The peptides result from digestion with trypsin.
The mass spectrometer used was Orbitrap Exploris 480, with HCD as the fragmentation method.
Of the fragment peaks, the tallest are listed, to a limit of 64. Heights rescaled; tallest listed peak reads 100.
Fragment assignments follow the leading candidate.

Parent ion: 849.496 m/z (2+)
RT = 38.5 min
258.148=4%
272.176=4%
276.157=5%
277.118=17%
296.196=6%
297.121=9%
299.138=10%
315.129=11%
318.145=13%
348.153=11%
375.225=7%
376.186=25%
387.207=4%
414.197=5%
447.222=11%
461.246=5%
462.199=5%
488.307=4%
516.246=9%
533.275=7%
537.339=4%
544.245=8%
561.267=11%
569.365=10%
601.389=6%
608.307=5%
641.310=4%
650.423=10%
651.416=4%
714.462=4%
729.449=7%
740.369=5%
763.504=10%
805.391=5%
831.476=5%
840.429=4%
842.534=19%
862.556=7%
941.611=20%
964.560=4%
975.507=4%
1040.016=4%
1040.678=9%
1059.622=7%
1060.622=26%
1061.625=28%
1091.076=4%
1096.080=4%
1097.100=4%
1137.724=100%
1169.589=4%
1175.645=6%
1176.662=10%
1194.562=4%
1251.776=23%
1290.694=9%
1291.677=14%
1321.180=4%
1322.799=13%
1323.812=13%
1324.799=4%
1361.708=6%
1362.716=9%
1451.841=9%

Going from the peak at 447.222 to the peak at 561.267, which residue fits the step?
Observed 114.045, residue mass 114.043, matched to asparagine (N).

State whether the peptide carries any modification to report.
No, none to report.

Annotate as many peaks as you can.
{"276.16": "y2 +EK", "375.23": "y3 +V", "488.31": "y4 +L", "601.39": "y5 +L", "729.45": "y6 +Q", "842.53": "y7 +I", "941.61": "y8 +V", "1040.68": "y9 +V", "1137.72": "y10 +P", "569.37": "y10++", "1251.78": "y11 +N", "1322.80": "y12 +A", "1451.84": "y13 +E", "376.19": "b3 +VFE", "447.22": "b4 +A", "561.27": "b5 +N", "258.15": "y2-H2O", "544.25": "b5-NH3", "740.37": "b7-NH3", "533.28": "a5", "277.12": "int FE", "296.20": "int PVV", "297.12": "int EAN-H2O", "315.13": "int EAN", "348.15": "int FEA", "462.20": "int FEAN", "537.34": "int PVVIQ", "650.42": "int PVVIQL", "1323.81": "y12 iso1"}

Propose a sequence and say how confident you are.
VFEANPVVIQLLVEK
Chance of being right: 99%
Lower-ranked matches: none